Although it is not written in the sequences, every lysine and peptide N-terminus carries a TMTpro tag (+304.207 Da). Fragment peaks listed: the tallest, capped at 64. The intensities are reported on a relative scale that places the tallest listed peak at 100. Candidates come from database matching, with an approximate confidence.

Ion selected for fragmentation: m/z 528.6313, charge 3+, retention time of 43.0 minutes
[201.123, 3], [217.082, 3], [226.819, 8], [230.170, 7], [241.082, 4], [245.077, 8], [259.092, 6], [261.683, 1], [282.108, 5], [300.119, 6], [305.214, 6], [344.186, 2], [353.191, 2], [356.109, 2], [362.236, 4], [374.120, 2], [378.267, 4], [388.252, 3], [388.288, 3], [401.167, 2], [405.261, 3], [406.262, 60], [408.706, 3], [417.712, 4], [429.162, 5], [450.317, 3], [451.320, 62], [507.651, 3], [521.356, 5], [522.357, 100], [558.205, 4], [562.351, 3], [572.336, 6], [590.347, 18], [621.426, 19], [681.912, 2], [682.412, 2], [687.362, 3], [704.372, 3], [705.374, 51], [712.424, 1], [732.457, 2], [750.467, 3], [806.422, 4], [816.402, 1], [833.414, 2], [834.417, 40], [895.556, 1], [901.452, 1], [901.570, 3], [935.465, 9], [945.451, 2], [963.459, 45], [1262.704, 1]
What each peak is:
451.32 y1 +K
522.36 y2 +A
261.68 y2^2
621.43 y3 +V
750.47 y4 +E
406.26 b1 +T
590.35 b3 +PS
705.37 b4 +D
834.42 b5 +E
963.46 b6 +E
732.46 y4-H2O
572.34 b3-H2O
687.36 b4-H2O
816.40 b5-H2O
945.45 b6-H2O
378.27 a1
562.35 a3
806.42 a5
935.47 a6
217.08 DE-CO internal
241.08 EE-H2O internal
245.08 DE internal
259.09 EE internal
282.11 PSD-H2O internal
300.12 PSD internal
356.11 DEE-H2O internal
374.12 DEE internal
429.16 PSDE internal
558.21 PSDEE internal
305.21 tag ion
Match: TPSDEEVAK
Est. probability: 0.99
Runners-up: none close
Matched intensity: 88%; Bonds covered: 7 of 8; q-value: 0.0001; Organism: Bdellovibrio bacteriovorus; Measured neutral mass: 1582.872 Da

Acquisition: The origin of the sample is Bdellovibrio bacteriovorus HD100. Recorded for this sample: strain: HD100 and K-12 MG1655; material: cell pellet; genotype: wild type; medium: Ca/HEPES buffer. Proteins were digested with trypsin. The instrument was Orbitrap Fusion Lumos.